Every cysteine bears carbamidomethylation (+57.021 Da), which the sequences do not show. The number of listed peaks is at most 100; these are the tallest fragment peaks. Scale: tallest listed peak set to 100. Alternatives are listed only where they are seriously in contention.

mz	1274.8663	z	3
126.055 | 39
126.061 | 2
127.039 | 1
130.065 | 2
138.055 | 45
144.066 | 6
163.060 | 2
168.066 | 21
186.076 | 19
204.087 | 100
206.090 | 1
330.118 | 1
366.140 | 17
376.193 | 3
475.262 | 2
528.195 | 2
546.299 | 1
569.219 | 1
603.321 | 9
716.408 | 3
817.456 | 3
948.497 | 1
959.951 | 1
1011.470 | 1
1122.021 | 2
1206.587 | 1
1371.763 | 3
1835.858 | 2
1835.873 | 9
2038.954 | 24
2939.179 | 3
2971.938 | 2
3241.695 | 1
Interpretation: WTNDLGSNMTIGAVNSR, glycosylated (about 1986 Da of glycan, composition uncertain), taking the precursor as the M+1 isotope peak
Reliability: probable
Measured neutral mass: 3821.577 Da
Explained peaks:
138.055,HexNAc fragment
144.066,HexNAc fragment
168.066,HexNAc-2H2O
186.076,HexNAc-H2O
204.087,HexNAc
366.140,HexHexNAc
376.193,y3
475.262,y4
528.195,Hex2HexNAc
546.299,y5
603.321,y6
716.408,y7
817.456,y8
948.497,y9
1206.587,y12
1835.873,Y0
2038.954,Y1

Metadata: The sample under study is from Homo sapiens. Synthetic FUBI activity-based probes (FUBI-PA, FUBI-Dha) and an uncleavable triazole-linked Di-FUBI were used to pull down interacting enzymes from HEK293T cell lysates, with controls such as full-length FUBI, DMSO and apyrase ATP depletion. Experimental condition: strain: HEK293T; material: cell lysate pulldown; extract: neutravidin affinity pulldown. Protein digestion was performed with trypsin. Measurements were performed with Orbitrap Exploris 480 as the instrument. Processing: isotope clusters collapsed and converted to charge 1; other peaks left as measured.